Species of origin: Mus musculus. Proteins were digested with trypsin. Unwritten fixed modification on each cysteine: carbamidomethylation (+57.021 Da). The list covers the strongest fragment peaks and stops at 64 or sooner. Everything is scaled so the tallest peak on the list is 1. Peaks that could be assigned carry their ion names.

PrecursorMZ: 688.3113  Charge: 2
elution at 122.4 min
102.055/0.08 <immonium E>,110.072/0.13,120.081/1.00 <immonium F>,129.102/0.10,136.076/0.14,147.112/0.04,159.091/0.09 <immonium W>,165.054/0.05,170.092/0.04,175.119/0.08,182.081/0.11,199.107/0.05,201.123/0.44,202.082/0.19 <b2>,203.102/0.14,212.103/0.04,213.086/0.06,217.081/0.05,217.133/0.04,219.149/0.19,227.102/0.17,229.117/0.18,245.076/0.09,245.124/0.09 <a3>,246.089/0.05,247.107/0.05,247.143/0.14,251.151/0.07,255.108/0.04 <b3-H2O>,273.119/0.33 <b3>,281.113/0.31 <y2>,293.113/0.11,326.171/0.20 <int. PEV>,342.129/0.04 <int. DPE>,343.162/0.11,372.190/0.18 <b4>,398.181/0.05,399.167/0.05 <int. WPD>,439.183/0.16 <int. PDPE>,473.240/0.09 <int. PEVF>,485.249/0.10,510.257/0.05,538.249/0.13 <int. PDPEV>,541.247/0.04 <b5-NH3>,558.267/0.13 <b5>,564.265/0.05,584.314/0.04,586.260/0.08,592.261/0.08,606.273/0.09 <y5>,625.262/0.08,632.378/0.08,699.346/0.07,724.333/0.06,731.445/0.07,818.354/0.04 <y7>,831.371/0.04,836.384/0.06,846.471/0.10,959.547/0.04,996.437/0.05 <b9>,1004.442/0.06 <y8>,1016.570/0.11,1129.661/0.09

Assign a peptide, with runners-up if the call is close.
  NSAVWPDPEVFD (99%)

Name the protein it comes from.
Cytochrome P450 4B1 (Cyp4b1, Q64462), residues 415 to 426.